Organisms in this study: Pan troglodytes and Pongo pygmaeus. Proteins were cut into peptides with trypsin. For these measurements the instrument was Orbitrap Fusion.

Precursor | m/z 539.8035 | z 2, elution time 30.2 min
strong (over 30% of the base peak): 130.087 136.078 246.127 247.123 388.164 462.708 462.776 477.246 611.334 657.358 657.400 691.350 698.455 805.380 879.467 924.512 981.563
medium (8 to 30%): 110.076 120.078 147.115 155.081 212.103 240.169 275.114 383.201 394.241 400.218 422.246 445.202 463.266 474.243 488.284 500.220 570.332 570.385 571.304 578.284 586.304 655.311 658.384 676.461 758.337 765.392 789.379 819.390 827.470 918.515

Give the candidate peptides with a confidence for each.
1) PGPGLSGLPQR - almost certain

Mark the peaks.
b2: 155.08
int(GPG): 212.10
y3-NH3: 383.20
a5: 394.24
b5: 422.25
y5: 570.33
y6: 657.36
y8: 827.47
y9: 924.51
y10: 981.56